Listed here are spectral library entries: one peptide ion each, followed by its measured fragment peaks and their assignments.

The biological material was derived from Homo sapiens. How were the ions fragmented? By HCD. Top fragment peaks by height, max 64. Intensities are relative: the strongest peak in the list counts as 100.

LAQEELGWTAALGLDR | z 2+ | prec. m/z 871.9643
129.104 5
130.067 4
136.077 4
157.135 6 a2
159.093 7 immonium W
175.120 16 y1
185.130 7 b2
200.105 6 int(AQ)
230.115 2 int(QE-CO)
240.100 3 int(QE-H2O)
241.084 6 int(EE-H2O)
243.136 2 int(EL)
258.111 13 int(QE)
259.093 4 int(EE)
290.148 6 y2
312.121 2
313.190 13 b3
329.149 5 int(AQE)
354.169 4 int(EEL-H2O)
369.144 4 int(QEE-H2O)
370.127 5
372.179 6 int(EEL)
387.154 10 int(QEE)
403.234 4 y3
425.208 2 b4-NH3
437.204 2
441.168 3
442.233 7 b4
443.225 4 y4-NH3
458.191 5 int(AQEE)
460.255 31 y4
467.255 2
482.229 3
483.212 6
500.240 3 int(QEEL)
526.253 3
540.233 4
543.283 3 a5
553.264 4 b5-H2O
554.255 3 b5-NH3
556.306 3
571.276 12 b5
573.340 18 y5
596.295 3
639.342 3
644.378 19 y6
656.366 3 a6
684.360 4 b6
715.416 30 y7
741.385 4 b7
770.898 10 y14-H2O(2+)
816.464 52 y8
826.413 2
927.477 3
1002.544 31 y9
1041.559 3 y10-H2O
1059.567 100 y10
1089.611 3
1172.653 41 y11
1201.086 3
1283.684 3 b12
1301.695 20 y12
1412.730 3 y13-H2O
1430.742 17 y13
Probability correct: 99%